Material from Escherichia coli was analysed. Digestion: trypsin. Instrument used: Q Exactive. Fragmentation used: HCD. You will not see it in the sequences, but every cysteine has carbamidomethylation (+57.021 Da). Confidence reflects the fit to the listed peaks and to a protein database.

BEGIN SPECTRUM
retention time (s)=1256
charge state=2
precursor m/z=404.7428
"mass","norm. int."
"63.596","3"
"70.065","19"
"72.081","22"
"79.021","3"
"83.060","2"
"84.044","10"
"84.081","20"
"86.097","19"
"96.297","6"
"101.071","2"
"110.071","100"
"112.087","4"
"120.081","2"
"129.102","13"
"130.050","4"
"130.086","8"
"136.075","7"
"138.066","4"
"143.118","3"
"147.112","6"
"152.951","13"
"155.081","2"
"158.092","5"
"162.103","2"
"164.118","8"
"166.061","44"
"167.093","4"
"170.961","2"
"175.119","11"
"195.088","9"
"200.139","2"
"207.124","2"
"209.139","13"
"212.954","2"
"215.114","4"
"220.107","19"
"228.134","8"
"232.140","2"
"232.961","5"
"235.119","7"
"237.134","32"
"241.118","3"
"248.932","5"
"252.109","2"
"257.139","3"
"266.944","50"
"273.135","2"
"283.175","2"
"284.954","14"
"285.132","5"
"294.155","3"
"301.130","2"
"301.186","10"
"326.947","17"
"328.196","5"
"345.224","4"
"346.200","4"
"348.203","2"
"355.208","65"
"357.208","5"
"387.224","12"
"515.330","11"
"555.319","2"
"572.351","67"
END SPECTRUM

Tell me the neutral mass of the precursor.
Neutral mass = 2 × (m/z − 1.00728) = 807.471 Da.

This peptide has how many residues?
Length: 8 residues.

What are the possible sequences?
VHGGILGR, probability 99%

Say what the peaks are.
72.08 (immonium V); 86.10 (immonium L/I); 110.07 (immonium H); 112.09 (immonium R-NH3); 158.09 (y1-NH3); 167.09 (int HG-CO); 175.12 (y1); 195.09 (int HG); 209.14 (a2); 215.11 (y2-NH3); 228.13 (int GGI); 232.14 (y2); 237.13 (b2); 252.11 (int HGG); 294.16 (b3); 328.20 (y3-NH3); 345.22 (y3); 355.21 (y7++); 515.33 (y5); 555.32 (y6-NH3); 572.35 (y6)

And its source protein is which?
Bifunctional purine biosynthesis protein PurH (purH, Q8X611), residues 75 to 82.